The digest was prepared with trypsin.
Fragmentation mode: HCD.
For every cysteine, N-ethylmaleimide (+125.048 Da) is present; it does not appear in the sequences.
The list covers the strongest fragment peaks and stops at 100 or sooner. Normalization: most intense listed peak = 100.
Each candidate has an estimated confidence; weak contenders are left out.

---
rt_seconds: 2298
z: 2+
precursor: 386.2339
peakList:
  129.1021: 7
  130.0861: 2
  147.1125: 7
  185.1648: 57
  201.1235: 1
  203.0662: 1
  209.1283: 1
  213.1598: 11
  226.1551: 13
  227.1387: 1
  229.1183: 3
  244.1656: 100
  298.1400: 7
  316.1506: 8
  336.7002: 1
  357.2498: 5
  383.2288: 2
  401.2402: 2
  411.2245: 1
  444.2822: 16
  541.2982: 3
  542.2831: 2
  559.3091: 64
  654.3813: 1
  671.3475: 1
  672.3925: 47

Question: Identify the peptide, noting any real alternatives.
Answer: VLDSLPK
Posterior probability: 99%

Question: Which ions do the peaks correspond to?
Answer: 244.17 is y2, 559.31 is y5, 185.16 is a2, 672.39 is y6, 444.28 is y4, 226.16 is y2-H2O, 213.16 is b2, 316.15 is internal LDS, 298.14 is internal LDS-H2O, 129.10 is y1-H2O, 147.11 is y1, 357.25 is y3, 229.12 is internal LD, 541.30 is y5-H2O, 542.28 is y5-NH3, 130.09 is y1-NH3, 203.07 is internal DS, 336.70 is y6 2+, 654.38 is y6-H2O, 227.14 is y2-NH3, 201.12 is internal SL

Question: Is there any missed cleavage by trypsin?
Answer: No, none.

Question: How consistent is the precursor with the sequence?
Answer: Since the calculated m/z is 386.2342, the error works out to -0.7 ppm.